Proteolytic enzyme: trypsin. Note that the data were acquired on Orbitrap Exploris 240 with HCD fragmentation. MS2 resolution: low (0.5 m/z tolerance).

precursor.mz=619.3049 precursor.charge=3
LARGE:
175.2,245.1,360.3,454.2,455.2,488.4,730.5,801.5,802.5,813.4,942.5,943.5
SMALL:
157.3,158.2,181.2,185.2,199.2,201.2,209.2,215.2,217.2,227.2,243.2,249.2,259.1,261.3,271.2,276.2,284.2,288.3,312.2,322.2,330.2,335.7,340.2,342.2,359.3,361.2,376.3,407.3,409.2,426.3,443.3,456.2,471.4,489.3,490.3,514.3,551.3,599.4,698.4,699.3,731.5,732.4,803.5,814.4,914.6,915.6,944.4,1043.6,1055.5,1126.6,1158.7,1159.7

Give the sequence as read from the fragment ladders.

For precursor m/z 619.3049 and charge 3+: neutral mass 1854.893 Da.

y ions in order from the C-terminus, measured from water plus a proton (19.018):
y1 175.2: +156.2 = R
y2 288.3: +113.1 = L/I
y3 359.3: +71.0 = A
y4 488.4: +129.1 = E
y6 730.5: +242.1 = a mass that would fit E + L/I, or K/Q + N
y7 801.5: +71.0 = A
y8 914.6: +113.1 = L/I
y9 1043.6: +129.0 = E
y10 1158.7: +115.1 = D
Delta mass, final y ion to intact peptide (MH+): 697.2 = a gap, not read here

b series from the N-terminal end, starting value H+ (1.007):
b2 209.2: +208.2 = a mass that would fit A + H
b3 340.2: +131.0 = M
b4 454.2: +114.0 = N
b5 551.3: +97.1 = P
b6 698.4: +147.1 = F
b7 813.4: +115.0 = D
b8 942.5: +129.1 = E
b9 1055.5: +113.0 = L/I
b10 1126.6: +71.1 = A

Partial sequence: [208.2 Da]MNPFDELA[242.1 Da]EALR. I and L are not distinguished.

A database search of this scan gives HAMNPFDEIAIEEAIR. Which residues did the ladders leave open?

HA accounts for the 208.2 gap (calc. 208.096).
IE accounts for the 242.1 gap (calc. 242.127).
Its calculated mass is 1854.893 Da, and the precursor gives 1854.893.

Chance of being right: 99%
Labelled peaks:
y1: 175.2
y2: 288.3
y3: 359.3
y4: 488.4
y6: 730.5
y7: 801.5
y8: 914.6
y9: 1043.6
y10: 1158.7
b2: 209.2
b3: 340.2
b4: 454.2
b5: 551.3
b5++: 276.2
b6: 698.4
b7: 813.4
b7++: 407.3
b8: 942.5
b9: 1055.5
b10: 1126.6
y1-H2O: 157.3
y2-NH3: 271.2
y3-NH3: 342.2
y4-NH3: 471.4
y5-H2O: 599.4
b3-H2O: 322.2
a2: 181.2
a3: 312.2
a4: 426.3
b4 13C: 455.2
b6 13C: 699.3
y6 13C: 731.5
y7 13C: 802.5
b7 13C: 814.4
y8 13C: 915.6
b8 13C: 943.5
y10 13C: 1159.7